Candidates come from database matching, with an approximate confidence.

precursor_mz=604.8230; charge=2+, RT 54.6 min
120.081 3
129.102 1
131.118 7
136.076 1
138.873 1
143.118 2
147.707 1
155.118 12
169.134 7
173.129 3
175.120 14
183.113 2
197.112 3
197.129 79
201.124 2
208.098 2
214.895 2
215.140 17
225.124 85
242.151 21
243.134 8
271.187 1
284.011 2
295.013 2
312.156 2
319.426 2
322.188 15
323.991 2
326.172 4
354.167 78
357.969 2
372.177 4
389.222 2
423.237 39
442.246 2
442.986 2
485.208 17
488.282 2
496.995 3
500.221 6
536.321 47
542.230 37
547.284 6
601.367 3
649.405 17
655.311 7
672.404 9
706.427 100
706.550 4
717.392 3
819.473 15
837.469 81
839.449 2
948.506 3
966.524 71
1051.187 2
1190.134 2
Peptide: [+42.0106]-SLEMGLLTFR
Conf.: very high
Intensity explained: 66%; Bonds covered: 8 of 9
Matched peaks:
m/z 175.120: y1
m/z 322.188: y2
m/z 423.237: y3
m/z 536.321: y4
m/z 649.405: y5
m/z 706.427: y6
m/z 837.469: y7
m/z 243.134: b2
m/z 372.177: b3
m/z 948.506: y8-H2O
m/z 225.124: b2-H2O
m/z 354.167: b3-H2O
m/z 485.208: b4-H2O
m/z 542.230: b5-H2O
m/z 655.311: b6-H2O
m/z 215.140: a2
m/z 120.081: imm. F

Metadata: The sample under study is from Homo sapiens. Proteins were digested with trypsin. The data were collected using HCD fragmentation.